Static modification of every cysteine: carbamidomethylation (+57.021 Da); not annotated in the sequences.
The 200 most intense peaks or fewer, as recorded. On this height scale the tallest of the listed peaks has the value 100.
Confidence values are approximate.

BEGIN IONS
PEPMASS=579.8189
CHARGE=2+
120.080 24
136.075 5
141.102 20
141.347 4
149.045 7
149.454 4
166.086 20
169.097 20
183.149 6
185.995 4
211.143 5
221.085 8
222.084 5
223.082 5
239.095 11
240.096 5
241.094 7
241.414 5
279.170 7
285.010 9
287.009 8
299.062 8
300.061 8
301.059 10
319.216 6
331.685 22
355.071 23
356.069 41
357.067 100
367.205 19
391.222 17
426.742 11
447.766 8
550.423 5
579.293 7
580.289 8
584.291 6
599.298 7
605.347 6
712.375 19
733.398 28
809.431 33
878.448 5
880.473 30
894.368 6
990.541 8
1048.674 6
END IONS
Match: APLSVHQFLF
Conf.: almost certain
Chemical formula: C57H83N13O13
Monoisotopic mass: 1157.6233 Da
Precursor error: -0.1 ppm
Explained intensity: 28%
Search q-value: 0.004
Protein's organism: Trichoplusia ni
Measured neutral mass: 1157.623 Da
Cleavage: one end was not made by the enzyme
Peak labels: 120.08 (imm. F); 141.10 (a2); 166.09 (y1); 169.10 (b2); 279.17 (y2); 367.21 (b7(2+)); 605.35 (b6); 733.40 (b7); 880.47 (b8); 990.54 (y8)

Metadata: Species in the dataset: Spodoptera frugiperda and Trichoplusia ni. Conditions of this sample: strain: High Five; material: cells; extract: tryptic peptides, high pH reversed-phase prefractionated; method: MaxQuant Andromeda peak list, HCD FTMS. The digest was prepared with trypsin. Where isotope peaks gave a fragment's charge, it was converted to its singly charged m/z.